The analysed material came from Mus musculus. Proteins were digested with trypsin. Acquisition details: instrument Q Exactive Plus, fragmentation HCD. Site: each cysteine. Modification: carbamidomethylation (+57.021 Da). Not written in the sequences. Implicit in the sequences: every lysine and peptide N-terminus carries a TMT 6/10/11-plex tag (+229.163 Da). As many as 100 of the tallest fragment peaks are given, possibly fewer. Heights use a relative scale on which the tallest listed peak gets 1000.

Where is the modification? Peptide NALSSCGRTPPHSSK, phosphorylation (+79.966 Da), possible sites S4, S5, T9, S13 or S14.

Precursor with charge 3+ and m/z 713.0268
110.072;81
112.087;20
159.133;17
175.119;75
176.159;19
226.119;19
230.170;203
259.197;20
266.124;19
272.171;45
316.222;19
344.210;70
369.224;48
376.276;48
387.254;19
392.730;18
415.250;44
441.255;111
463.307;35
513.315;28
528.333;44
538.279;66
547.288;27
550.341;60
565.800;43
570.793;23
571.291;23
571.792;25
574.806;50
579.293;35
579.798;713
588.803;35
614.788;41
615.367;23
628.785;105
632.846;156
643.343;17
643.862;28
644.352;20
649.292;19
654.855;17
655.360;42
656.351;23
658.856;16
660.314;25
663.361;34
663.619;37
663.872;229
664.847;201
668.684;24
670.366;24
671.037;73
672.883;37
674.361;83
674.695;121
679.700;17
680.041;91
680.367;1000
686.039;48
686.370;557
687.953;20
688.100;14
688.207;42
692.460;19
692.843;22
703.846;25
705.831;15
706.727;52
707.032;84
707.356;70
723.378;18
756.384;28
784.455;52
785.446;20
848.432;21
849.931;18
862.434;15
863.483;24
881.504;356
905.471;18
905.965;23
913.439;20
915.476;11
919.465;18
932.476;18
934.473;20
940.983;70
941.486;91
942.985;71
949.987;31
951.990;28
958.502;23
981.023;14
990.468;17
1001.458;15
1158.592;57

The peptide is NALSSCGRT[+79.9663]PPHSSK, with the modification on T9. Evidence: b8++ at 538.279 and b6 at 862.434. Fits T9. Does not fit S5. y6++ at 441.255, b9++ at 628.785 and y6 at 881.504 can be matched with the modification on T9, but not with it on S13. The signal assigned to b8++ at 538.279, b4 at 615.367 and b6 at 862.434 is compatible with T9 and not with S4.

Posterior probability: 0.98
Peak identities:
110.072	Imm-H
112.087	Imm-R-NH3
230.170	cleaved tag
316.222	a1
344.210	b1
376.276	y1
387.254	a2
392.730	y5++
415.250	b2
441.255	y6++
463.307	y2
528.333	b3
538.279	b8++
550.341	y3
579.798	b9-H3PO4++
615.367	b4
628.785	b9++
670.366	y4-NH3
680.367	precursor-H3PO4+++
707.356	precursor-NH3+++
756.384	y12-H3PO4++
784.455	y5
862.434	b6
881.504	y6
1158.592	b9-H3PO4